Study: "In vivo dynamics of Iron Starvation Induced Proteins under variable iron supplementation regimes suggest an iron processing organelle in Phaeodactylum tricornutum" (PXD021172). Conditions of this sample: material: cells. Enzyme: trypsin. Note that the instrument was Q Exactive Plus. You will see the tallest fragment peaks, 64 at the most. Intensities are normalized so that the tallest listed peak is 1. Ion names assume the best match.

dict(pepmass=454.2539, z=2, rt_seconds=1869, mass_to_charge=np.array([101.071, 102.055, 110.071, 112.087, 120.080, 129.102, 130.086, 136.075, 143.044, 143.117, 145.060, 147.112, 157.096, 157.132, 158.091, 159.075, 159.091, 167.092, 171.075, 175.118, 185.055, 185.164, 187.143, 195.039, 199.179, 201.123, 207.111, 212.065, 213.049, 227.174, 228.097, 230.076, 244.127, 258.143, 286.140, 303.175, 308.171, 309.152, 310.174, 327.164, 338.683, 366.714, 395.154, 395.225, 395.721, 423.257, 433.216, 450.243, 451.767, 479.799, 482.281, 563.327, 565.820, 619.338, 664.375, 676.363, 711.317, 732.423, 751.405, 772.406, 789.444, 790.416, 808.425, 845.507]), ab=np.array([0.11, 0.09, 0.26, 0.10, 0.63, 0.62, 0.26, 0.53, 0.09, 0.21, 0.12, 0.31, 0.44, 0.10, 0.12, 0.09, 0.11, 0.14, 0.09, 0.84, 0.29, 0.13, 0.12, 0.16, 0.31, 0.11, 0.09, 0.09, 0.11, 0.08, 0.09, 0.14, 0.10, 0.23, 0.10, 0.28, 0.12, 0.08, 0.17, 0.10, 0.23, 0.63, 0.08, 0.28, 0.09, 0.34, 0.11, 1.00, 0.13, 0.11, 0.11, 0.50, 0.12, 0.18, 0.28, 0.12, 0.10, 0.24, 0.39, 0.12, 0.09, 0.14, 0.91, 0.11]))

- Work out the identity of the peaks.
  y4 450.243
y8 808.425
y1 175.118
imm(F) 120.080
a2 129.102
y5 563.327
b2 157.096
y7 751.405
y3 303.175
y6 664.375
y8-18 790.416
y1-17 158.091
internal GS 145.060
y4-17 433.216
imm(R-17) 112.087
b4-18 327.164
b3 244.127

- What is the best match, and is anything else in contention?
  VGSTIFGAR
Confidence in the match: 0.99